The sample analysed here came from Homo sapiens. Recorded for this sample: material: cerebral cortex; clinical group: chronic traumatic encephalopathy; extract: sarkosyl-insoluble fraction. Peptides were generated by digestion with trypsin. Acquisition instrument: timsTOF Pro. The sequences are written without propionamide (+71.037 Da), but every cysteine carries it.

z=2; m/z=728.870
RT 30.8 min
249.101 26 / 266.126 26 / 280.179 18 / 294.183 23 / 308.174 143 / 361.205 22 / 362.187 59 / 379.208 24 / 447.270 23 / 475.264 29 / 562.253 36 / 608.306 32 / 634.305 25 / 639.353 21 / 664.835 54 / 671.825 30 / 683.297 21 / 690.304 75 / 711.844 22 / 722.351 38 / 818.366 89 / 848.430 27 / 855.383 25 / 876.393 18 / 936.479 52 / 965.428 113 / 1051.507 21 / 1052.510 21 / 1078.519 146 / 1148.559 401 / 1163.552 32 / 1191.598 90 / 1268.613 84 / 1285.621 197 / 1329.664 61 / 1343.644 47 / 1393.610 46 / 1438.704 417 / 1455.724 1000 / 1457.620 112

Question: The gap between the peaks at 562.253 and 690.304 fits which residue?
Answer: The difference is 128.051, which corresponds to glutamine (Q), residue mass 128.059.

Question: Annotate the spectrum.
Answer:
b2-NH3: 249.101
b2: 266.126
b3-H2O: 361.205
b3-NH3: 362.187
b3: 379.208
b4-NH3: 475.264
y4: 562.253
b5: 639.353
y10²⁺: 664.835
y5: 690.304
y6: 818.366
y7: 965.428
y8: 1078.519
y9: 1191.598

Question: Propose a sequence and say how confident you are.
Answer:
- QHLLFQQEEER 99%

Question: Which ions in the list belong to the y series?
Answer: y4, y5, y6, y7, y8, y9 and y10.

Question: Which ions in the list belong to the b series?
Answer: b2, b3 and b5.

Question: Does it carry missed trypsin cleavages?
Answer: No missed sites.